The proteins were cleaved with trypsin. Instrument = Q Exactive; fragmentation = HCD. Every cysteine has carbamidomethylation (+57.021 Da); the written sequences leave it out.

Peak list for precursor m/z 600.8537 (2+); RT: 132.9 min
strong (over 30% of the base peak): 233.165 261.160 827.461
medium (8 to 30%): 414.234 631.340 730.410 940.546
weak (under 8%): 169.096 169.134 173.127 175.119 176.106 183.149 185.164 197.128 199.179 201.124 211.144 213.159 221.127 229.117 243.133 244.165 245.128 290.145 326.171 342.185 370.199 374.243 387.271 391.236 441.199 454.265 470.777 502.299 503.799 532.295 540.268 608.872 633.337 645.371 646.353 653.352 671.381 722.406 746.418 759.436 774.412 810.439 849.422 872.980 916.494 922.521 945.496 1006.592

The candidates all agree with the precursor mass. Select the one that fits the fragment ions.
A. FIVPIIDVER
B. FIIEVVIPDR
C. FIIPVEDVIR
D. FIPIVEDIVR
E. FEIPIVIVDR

C, peptide FIIPVEDVIR. A count of matched b and y ions gives 5 for A, 8 for B, 11 for C, 8 for D and 3 for E.

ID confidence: 0.99
Identified fragments:
827.461	y7
233.165	a2
261.160	b2
414.234	y7^2
940.546	y8
631.340	y5
730.410	y6
169.134	int PV-28
175.119	y1
387.271	y3
197.128	int PV
470.777	y8^2
502.299	y4
201.124	int VE-28
540.268	int PVEDV
211.144	int IP
810.439	y7-17
183.149	int IP-28
441.199	int PVED
185.164	int VI-28
229.117	int VE
653.352	int PVEDVI
326.171	int PVE
374.243	b3
213.159	int VI